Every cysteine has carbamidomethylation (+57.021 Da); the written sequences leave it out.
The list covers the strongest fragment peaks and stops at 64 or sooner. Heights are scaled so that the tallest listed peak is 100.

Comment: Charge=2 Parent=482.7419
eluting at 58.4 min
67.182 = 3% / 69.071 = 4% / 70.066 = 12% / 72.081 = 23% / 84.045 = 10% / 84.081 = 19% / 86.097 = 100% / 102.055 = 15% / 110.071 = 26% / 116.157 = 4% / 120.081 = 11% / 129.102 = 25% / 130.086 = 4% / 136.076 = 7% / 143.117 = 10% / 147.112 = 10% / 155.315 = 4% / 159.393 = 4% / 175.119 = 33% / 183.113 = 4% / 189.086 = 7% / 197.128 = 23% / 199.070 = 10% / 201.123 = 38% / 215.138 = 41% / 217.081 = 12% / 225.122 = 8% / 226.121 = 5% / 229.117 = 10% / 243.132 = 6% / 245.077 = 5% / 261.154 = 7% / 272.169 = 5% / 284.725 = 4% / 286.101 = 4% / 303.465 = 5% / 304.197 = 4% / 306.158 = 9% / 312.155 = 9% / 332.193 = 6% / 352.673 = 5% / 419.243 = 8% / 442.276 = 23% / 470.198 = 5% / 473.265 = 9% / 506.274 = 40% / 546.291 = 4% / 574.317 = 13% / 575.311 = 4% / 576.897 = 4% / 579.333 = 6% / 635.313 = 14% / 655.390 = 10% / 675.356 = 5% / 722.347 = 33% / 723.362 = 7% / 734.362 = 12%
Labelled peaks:
ion	m/z
immonium E-H2O	84.045
immonium L/I	86.097
a1	102.055
y1	175.119
internal LS-H2O	183.113
internal SE-CO	189.086
internal SE-H2O	199.070
internal LS	201.123
a2	215.138
internal SE	217.081
b2-H2O	225.122
b2	243.132
y2	306.158
b3-H2O	312.155
y6-H2O^2	352.673
y3	419.243
y4	506.274
y5	635.313
y6	722.347
Possible peptides:
  ELSESLMR, 0.99
Elemental formula: C39H69N11O15S
Precursor mass error: -0.3 ppm
Backbone bonds with an ion: 6 of 7
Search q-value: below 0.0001
Protein match: Site-specific DNA-binding protein (BATR1942_18560, A0ABN3ZFH8)
Location: 95-102
Protein's organism: Bacillus atrophaeus
Order not shown by the fragments: E1-L2

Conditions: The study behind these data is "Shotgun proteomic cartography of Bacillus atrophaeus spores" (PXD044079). The analysed material came from Bacillus atrophaeus ATCC 9372. Experimental condition: strain: ATCC 9372; material: spores; extract: SDS-PAGE single band, trypsin digest. Protease for the digest: trypsin. MS/MS acquired on Q Exactive HF.